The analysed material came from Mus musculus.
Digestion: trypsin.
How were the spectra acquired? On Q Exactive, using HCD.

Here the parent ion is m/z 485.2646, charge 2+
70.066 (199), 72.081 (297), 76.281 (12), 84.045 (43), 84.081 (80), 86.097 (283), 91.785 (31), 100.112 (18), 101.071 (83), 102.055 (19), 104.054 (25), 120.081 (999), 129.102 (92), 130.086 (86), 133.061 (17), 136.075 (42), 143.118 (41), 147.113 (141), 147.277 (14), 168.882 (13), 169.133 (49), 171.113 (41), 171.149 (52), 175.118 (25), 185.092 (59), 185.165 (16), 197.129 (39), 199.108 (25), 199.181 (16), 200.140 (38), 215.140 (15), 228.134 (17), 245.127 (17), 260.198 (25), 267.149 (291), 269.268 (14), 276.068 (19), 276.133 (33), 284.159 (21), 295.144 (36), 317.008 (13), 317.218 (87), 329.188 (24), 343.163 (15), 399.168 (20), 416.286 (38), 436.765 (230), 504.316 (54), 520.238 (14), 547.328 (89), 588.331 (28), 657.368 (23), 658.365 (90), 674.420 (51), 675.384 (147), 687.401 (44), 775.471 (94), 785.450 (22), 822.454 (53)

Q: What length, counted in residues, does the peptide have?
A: 8 amino acid residues.

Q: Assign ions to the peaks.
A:
y1 +K 147.113
y2 +L 260.198
y3 +G 317.218
y4 +V 416.286
y5 +M 547.328
y6 +Q 675.384
y7 +F 822.454
b2 +FF 295.144
y1-H2O 129.102
y1-NH3 130.086
y6-NH3 658.365
a2 267.149
int(GL-CO) 143.118
int(GL) 171.113
int(FQ) 276.133
imm. V 72.081
imm. Q-NH3 84.045
imm. K-NH3 84.081
imm. L/I 86.097
imm. Q 101.071
imm. M 104.054
imm. F 120.081

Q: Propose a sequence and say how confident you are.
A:
#1 FFQMVGLK | confident

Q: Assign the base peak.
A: m/z 120.081 corresponds to imm. F, i.e. the immonium ion of phenylalanine.

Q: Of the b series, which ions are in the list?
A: b2.